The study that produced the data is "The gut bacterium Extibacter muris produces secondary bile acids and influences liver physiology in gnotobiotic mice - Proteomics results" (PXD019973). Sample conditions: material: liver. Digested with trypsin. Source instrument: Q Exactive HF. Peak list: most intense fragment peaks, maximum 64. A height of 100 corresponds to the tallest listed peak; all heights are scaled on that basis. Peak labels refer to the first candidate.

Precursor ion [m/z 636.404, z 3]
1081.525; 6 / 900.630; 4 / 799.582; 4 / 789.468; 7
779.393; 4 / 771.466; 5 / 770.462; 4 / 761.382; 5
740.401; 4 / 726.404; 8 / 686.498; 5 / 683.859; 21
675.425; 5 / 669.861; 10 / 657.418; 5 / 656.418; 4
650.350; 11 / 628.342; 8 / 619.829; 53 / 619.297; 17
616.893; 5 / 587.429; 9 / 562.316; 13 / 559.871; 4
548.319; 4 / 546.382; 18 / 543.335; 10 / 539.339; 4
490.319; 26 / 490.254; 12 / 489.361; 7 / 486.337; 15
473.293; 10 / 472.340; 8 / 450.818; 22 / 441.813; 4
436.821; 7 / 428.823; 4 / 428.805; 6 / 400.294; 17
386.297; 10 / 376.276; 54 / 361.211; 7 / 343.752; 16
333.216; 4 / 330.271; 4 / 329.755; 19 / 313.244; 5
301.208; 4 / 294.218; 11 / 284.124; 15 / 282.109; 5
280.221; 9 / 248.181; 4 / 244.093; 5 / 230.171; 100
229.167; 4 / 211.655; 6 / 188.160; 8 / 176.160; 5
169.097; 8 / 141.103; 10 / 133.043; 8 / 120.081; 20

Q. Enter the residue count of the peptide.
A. 11 residues.

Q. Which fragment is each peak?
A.
| m/z | ion |
|---|---|
| 376.276 | y1 +K(+229.16) |
| 489.361 | y2 +L |
| 546.382 | y3 +G |
| 675.425 | y4 +E |
| 789.468 | y5 +N |
| 587.429 | b1 +(+229.16)-K(+229.16) |
| 294.218 | b1^2 |
| 686.498 | b2 +V |
| 343.752 | b2^2 |
| 799.582 | b3 +I |
| 400.294 | b3^2 |
| 900.630 | b4 +T |
| 450.818 | b4^2 |
| 486.337 | b5^2 +A |
| 559.871 | b6^2 +F |
| 616.893 | b7^2 +N |
| 657.418 | y4-H2O |
| 441.813 | b4-H2O^2 |
| 120.081 | immonium F |
| 230.171 | intact tag |

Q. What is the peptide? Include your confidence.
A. (+229.16)-K(+229.16)VITAFNEGLK(+229.16) [0.99]

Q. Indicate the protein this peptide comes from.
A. Hemoglobin subunit beta-2 (Hbb-b2, P02089), residues 67 to 77 (other genes whose proteins hold it: 1).

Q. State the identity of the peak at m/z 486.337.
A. m/z 486.337 is b5^2: the first 5 residues (KVITA), charge 2+.

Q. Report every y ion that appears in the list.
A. y1, y2, y3, y4 and y5.